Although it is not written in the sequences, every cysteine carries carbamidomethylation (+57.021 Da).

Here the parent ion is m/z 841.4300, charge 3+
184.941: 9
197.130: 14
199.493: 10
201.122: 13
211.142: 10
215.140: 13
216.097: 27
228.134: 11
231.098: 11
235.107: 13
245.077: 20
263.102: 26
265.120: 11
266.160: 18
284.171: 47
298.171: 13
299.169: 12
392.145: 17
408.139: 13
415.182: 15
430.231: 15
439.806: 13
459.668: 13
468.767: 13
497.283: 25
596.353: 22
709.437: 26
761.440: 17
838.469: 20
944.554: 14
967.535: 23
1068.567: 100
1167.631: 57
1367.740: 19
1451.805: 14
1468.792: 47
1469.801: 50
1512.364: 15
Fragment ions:
m/z 284.171: y2 +HK
m/z 497.283: y4 +NV
m/z 596.353: y5 +V
m/z 709.437: y6 +I
m/z 838.469: y7 +E
m/z 967.535: y8 +E
m/z 1068.567: y9 +T
m/z 1167.631: y10 +V
m/z 1367.740: y12 +SL
m/z 1468.792: y13 +T
m/z 266.160: y2-H2O
m/z 197.130: IT-H2O internal
m/z 201.122: SL internal
m/z 215.140: IT internal
m/z 231.098: TE internal
m/z 235.107: FD-CO internal
m/z 245.077: DE internal
m/z 263.102: FD internal
m/z 392.145: FDE internal
m/z 408.139: DEY internal
m/z 1469.801: y13 iso1
Proposed peptide: GIFDEYSQ[Deamidated]ITSLVTEEIVNVHK (prob. 45%); alternatively GIFDEYSQITSLVTEEIVNVHK isolated at M+1 (prob. 45%)
The extra dalton could be deamidation or an isotope peak.
Protein's organism: Homo sapiens

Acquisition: The sample was taken from Homo sapiens. Recorded for this sample: material: cultured cells; fraction: HILIC fraction 7. Digest: trypsin. Fragmentation type: HCD.